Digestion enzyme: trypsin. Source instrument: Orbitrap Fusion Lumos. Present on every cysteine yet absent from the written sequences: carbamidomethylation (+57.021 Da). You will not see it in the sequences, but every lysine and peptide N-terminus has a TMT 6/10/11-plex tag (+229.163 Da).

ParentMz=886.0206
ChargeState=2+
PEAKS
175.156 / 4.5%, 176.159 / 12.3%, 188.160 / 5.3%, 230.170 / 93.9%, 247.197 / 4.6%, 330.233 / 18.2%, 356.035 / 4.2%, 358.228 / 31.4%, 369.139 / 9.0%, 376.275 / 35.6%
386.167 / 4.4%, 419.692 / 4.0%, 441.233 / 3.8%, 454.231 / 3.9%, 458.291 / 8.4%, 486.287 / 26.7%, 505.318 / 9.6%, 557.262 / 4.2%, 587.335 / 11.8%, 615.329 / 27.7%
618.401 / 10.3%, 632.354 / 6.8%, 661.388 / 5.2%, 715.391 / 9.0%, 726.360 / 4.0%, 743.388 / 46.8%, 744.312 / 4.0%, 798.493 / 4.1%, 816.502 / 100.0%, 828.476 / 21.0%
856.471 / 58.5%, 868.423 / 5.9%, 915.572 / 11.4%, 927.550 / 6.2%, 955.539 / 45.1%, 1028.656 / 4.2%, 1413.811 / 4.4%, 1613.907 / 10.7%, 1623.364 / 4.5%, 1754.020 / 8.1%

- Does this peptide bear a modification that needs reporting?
  No reportable modification.

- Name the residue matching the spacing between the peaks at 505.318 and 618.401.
  Difference 113.083, in line with leucine or isoleucine (L/I) (residue mass 113.084).

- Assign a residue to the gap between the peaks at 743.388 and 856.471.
  Measured gap 113.083 versus residue mass 113.084: a match to leucine or isoleucine (L/I).

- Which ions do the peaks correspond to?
  376.275	y1
505.318	y2
618.401	y3
816.502	y5
915.572	y6
458.291	y6^2+
1028.656	y7
1413.811	y10
358.228	b1
486.287	b2
615.329	b3
743.388	b4
856.471	b5
955.539	b6
798.493	y5-18
726.360	b4-17
330.233	a1
587.335	a3
715.391	a4
828.476	a5
927.550	a6
386.167	internal QEQ
441.233	internal PTLE
230.170	tag ion

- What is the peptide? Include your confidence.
  QQEQLVPTLEK (prob. 0.99)